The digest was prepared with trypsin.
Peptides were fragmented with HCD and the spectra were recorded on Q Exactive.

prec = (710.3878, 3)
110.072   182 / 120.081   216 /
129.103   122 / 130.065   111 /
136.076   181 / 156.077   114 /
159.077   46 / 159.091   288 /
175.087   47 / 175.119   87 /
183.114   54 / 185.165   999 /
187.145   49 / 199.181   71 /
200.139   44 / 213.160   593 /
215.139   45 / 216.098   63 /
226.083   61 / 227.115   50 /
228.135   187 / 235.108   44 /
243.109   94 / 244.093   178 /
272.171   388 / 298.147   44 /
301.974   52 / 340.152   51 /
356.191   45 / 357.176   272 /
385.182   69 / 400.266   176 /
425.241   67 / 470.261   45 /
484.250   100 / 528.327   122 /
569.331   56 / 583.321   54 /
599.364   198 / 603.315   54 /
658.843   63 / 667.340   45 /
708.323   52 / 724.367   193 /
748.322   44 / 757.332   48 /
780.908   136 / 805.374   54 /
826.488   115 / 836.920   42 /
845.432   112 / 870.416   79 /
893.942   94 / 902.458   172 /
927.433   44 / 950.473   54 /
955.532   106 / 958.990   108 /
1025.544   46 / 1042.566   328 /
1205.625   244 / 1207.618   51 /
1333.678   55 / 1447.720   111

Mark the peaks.
- 136.076: Imm-Y
- 175.119: y1
- 185.165: a2
- 200.139: int IN-CO
- 213.160: b2
- 216.098: int NE-CO
- 226.083: int NE-H2O
- 228.135: int IN
- 243.109: int NQ
- 244.093: int NE
- 272.171: y2
- 356.191: int LNQ
- 357.176: int INE
- 400.266: y3
- 470.261: int IINE
- 528.327: y4
- 569.331: b5
- 599.364: y5
- 603.315: y10++
- 658.843: y11-NH3++
- 667.340: y11++
- 724.367: y12++
- 780.908: y13++
- 826.488: y7
- 836.920: y14-NH3++
- 845.432: y14++
- 893.942: y15-NH3++
- 902.458: y15++
- 950.473: y16-NH3++
- 955.532: y8
- 958.990: y16++
- 1025.544: y9-NH3
- 1042.566: y9
- 1205.625: y10
- 1333.678: y11
- 1447.720: y12

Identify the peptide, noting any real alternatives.
1) VIINELNQYSENLAQKPR | very strong

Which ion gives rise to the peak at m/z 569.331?
The signal at m/z 569.331 is annotated b5: the first 5 residues (VIINE), charge 1+.

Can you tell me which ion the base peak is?
The peak at m/z 185.165 comes from a2, that is, the first 2 residues (VI), charge 1+, minus CO.